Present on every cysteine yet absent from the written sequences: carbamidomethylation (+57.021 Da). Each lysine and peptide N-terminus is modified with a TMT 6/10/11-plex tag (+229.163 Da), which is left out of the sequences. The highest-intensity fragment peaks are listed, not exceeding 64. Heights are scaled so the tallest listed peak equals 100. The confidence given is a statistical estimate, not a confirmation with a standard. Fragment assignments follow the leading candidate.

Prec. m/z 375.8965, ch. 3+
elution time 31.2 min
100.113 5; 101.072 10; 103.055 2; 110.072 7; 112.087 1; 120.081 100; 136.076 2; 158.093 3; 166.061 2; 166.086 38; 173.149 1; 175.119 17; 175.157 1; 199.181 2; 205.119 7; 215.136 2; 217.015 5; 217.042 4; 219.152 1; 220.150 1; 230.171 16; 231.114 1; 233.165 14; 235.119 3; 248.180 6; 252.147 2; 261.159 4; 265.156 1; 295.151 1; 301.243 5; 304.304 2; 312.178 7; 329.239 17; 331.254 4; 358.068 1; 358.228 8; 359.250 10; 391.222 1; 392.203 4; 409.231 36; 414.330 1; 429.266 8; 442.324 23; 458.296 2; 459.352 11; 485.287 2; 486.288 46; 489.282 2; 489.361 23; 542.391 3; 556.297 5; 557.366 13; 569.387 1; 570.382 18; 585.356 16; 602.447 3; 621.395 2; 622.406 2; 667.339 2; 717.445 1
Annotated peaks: y1 +R (175.119); y2 +H (312.178); y3 +P (409.231); y3 2+ (205.119); y4 +F (556.297); b1 +V (329.239); b2 +L (442.324); b3 +Q (570.382); b4 +F (717.445); y1-NH3 (158.093); y2-NH3 (295.151); y3-H2O (391.222); y3-NH3 (392.203); y5-NH3 (667.339); a1 (301.243); a2 (414.330); a3 (542.391); int(PH) (235.119); imm. Q (101.072); imm. H (110.072); imm. R-NH3 (112.087); imm. F (120.081); whole tag (230.171)
Sequence: VLQFPHR - confident
Mods: only the fixed ones
Chemical formula: C50[13C]4H85N14[15N]O11
Calculated monoisotopic mass: 1124.6658 Da
Mass error: +1.7 ppm
Share of listed intensity explained: 54%
Backbone bonds with an ion: 6 of 6
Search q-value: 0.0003
Source protein: Grifin (Grifin, O88644)
Position in protein: 103-109
Protein's organism: Rattus norvegicus
Precursor neutral mass: 1124.668 Da

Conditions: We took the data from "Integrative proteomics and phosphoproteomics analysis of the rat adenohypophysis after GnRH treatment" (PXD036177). Species sampled: Rattus norvegicus. The sample: material: adenohypophysis; multiplexed conditions: negative control and GnRH (gonadorelin) treated. Digestion enzyme: trypsin. Recorded with HCD fragmentation (instrument: Q Exactive HF).